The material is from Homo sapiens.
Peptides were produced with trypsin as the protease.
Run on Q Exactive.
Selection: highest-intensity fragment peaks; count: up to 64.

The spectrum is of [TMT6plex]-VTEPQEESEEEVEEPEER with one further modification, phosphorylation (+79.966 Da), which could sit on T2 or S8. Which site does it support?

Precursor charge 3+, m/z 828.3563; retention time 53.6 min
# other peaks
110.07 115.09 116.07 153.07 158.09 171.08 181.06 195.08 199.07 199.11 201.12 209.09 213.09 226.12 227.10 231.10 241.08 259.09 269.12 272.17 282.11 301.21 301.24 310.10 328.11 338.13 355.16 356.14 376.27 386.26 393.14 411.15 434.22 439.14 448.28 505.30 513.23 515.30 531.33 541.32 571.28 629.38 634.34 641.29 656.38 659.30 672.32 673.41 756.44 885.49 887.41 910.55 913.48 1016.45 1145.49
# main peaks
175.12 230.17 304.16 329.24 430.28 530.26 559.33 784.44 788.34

Evidence: b2 at 430.28, b3 at 559.33 and b5 at 784.44. Fits S8. Does not fit T2. S8 is the modified position, so the peptide reads [TMT6plex]-VTEPQEES[Phospho]EEEVEEPEER.

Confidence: 99%
What each peak is: y1 (175.12) | y2 (304.16) | y4 (530.26) | y5 (659.30) | y6 (788.34) | y7 (887.41) | y8 (1016.45) | y9 (1145.49) | b1 (329.24) | b2 (430.28) | b3 (559.33) | b4 (656.38) | b5 (784.44) | b6 (913.48) | y1-NH3 (158.09) | y4-NH3 (513.23) | y5-H2O (641.29) | b3-H2O (541.32) | a1 (301.24) | a3 (531.33) | a5 (756.44) | a6 (885.49) | int(EP-CO) (199.11) | int(EP-H2O) (209.09) | int(TE-H2O) (213.09) | int(PQ) (226.12) | int(EP) (227.10) | int(TE) (231.10) | int(EE-H2O) (241.08) | int(EE) (259.09) | int(EEP-H2O) (338.13) | int(EPQ) (355.16) | int(EEP) (356.14) | intact tag (230.17)